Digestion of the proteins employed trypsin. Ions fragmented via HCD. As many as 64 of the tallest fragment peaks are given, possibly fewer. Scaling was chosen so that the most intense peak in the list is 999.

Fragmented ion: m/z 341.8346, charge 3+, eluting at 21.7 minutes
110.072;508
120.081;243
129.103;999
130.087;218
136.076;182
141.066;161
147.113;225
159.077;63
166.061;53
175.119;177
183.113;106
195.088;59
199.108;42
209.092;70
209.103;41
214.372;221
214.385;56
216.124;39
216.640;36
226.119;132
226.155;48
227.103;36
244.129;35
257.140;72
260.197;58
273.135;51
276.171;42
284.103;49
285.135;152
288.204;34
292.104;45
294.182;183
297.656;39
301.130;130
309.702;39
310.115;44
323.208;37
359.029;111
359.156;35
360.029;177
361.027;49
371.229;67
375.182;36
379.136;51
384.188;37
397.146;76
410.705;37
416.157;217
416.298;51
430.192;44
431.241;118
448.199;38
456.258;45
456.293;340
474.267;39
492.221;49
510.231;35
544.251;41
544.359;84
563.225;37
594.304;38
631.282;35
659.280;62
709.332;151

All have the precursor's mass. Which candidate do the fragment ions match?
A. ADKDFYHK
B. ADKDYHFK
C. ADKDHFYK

Result: B, ADKDYHFK.

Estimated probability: 99%
Annotation:
| m/z | ion |
|---|---|
| 110.072 | imm. H |
| 120.081 | imm. F |
| 129.103 | y1-H2O |
| 130.087 | y1-NH3 |
| 136.076 | imm. Y |
| 147.113 | y1 |
| 159.077 | a2 |
| 216.124 | y3 2+ |
| 276.171 | y2-H2O |
| 294.182 | y2 |
| 297.656 | y4 2+ |
| 359.156 | internal DKD |
| 410.705 | y6-NH3 2+ |
| 416.157 | internal DYH |
| 430.192 | b4 |
| 431.241 | y3 |
| 448.199 | internal YHF |
| 544.251 | internal KDYH |
| 563.225 | internal DYHF |
| 594.304 | y4 |
| 709.332 | y5 |